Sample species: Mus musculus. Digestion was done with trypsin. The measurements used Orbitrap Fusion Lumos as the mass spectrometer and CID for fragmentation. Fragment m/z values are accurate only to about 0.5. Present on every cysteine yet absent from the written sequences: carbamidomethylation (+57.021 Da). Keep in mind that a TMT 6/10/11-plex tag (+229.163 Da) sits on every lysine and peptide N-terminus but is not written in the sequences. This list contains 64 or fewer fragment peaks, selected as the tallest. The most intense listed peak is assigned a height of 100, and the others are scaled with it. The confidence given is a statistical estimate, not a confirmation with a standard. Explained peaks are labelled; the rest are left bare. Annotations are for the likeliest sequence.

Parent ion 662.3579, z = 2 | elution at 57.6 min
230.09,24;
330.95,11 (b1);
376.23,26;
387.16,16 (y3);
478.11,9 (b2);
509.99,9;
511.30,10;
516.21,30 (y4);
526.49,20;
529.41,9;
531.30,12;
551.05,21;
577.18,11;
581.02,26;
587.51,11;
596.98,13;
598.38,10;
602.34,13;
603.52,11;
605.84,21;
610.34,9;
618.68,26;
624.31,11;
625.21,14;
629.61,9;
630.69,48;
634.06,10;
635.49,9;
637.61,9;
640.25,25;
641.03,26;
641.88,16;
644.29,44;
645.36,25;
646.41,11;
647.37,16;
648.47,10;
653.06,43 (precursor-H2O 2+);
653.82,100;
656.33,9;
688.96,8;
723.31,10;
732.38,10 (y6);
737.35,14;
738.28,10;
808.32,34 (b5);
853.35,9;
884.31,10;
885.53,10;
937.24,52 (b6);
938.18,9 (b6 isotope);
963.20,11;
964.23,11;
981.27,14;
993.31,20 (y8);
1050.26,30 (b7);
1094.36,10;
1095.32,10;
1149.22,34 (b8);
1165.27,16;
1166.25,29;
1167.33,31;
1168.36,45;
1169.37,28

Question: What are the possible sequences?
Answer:
- TFNSEEIVR, secure

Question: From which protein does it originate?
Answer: Ectonucleotide pyrophosphatase/phosphodiesterase family member 3 (Enpp3, Q6DYE8), residues 416 to 424.

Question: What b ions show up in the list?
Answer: b1, b2, b5, b6, b7 and b8.